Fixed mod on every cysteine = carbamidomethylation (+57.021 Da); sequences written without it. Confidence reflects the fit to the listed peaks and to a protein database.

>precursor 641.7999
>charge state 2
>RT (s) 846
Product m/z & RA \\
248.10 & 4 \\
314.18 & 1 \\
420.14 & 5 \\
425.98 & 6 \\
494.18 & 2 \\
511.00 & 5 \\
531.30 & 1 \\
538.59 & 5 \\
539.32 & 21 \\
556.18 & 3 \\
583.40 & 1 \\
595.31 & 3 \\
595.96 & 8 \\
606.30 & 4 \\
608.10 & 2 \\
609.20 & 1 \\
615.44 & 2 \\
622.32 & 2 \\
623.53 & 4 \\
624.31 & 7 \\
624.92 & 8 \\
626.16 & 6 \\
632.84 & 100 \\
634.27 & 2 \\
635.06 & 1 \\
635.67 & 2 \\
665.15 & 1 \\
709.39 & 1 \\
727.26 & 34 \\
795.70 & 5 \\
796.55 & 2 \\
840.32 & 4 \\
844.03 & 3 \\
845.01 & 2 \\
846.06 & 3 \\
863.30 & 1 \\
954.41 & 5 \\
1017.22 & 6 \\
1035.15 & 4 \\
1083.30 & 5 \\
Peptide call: QAENISGYGDTK (very high)
Molecular formula: C53H83N15O22; Precursor mass error: +1.2 ppm; Intensity explained: 69%; Backbone bonds with an ion: 6 of 11; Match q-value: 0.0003; From protein: beta-galactosidase (Amuc_0824, B2UQC2); Residues: 890-901; Precursor neutral mass: 1281.585 Da; Residues the ladder does not order: Q1-A2, S6-Y8, G9-D10, T11-K12
Peak labels: {"y2": 248.10, "y4": 420.14, "y7": 727.26, "y8": 840.32, "y9": 954.41, "y10": 1083.30, "b5": 556.18, "b8": 863.30, "b4-NH3": 425.98, "b5-NH3": 539.32, "b10-H2O": 1017.22, "precursor-H2O(2+)": 632.84}

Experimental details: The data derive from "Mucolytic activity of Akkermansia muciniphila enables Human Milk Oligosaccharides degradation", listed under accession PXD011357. Organism(s): Akkermansia muciniphila ATCC BAA-835. The study asks whether Akkermansia muciniphila can grow on human milk and degrade human milk oligosaccharides using its mucin-degrading enzymes. Label-free proteomics compared cells grown in basal medium with purified mucin (15 h) against cells grown with 10% human milk (48 h), with 4 biological replicates each and each gel lane cut into three slices. Recorded for this sample: strain: Muc T (ATCC BAA-835); material: cells; genotype: wild type; medium: basal medium with 0.5% purified mucin; time: 15 h. The digest was prepared with trypsin. Which instrument and fragmentation? LTQ Orbitrap and CID. MS2 resolution: low (0.5 m/z tolerance).